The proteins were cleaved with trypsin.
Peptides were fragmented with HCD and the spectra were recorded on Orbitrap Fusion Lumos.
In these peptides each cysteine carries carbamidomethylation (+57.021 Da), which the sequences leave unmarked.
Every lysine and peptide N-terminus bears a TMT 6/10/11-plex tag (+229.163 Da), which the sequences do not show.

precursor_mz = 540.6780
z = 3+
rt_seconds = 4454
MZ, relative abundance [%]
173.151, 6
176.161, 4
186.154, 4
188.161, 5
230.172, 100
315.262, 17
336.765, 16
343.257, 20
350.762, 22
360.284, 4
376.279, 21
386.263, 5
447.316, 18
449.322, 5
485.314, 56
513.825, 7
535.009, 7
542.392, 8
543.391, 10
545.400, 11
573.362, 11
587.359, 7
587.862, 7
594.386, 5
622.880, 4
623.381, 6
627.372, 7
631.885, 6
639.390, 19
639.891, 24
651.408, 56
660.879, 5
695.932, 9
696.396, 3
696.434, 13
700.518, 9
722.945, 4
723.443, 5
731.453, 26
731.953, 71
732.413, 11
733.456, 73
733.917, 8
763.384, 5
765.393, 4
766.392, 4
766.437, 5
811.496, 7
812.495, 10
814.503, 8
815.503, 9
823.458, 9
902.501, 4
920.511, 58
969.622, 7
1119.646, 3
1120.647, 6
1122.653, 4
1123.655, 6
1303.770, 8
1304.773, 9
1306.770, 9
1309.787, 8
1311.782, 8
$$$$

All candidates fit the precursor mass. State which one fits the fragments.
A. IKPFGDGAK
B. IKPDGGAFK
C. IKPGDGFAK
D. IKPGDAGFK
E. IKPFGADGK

Option C: IKPGDGFAK.

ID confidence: 99%
Fragment assignments: 230.17 = intact tag, 315.26 = a1, 343.26 = b1, 350.76 = b2 2+, 376.28 = y1, 447.32 = y2, 485.31 = b5 2+, 513.83 = b6 2+, 587.36 = b7 2+, 587.86 = b7 2+ isotope, 594.39 = y3, 622.88 = b8 2+, 623.38 = b8 2+ isotope, 627.37 = internal KPGD, 639.39 = y8 2+, 639.89 = y8 2+ isotope, 651.41 = y4, 700.52 = b2, 766.44 = y5, 823.46 = y6, 902.50 = y7-H2O, 920.51 = y7, 969.62 = b5